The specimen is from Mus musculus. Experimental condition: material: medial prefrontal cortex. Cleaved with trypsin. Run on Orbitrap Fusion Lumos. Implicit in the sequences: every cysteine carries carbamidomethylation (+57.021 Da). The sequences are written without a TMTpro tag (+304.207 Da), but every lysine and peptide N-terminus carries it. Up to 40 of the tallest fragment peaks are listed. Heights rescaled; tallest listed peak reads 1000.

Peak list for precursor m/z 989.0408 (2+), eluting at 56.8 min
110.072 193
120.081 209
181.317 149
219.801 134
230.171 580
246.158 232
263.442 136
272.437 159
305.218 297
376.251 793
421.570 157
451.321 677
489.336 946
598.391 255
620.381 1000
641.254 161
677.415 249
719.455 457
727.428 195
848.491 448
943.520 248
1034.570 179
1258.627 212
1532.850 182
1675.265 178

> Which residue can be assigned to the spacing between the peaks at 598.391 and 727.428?
A difference of 129.037 is observed; it matches glutamate (E), residue mass 129.043.

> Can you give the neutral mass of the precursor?
The m/z less the proton mass (1.00728), all multiplied by 2, is 1976.067 Da.

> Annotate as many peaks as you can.
imm. F 120.08
whole tag 305.22
b1 376.25
y1 451.32
b2 489.34
y2 598.39
b3 620.38
b4 719.46
y3 727.43
b5 848.49
y5 943.52
b6 1034.57
y7 1258.63

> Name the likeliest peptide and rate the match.
ALMVEWTDEFK
Match probability: 0.99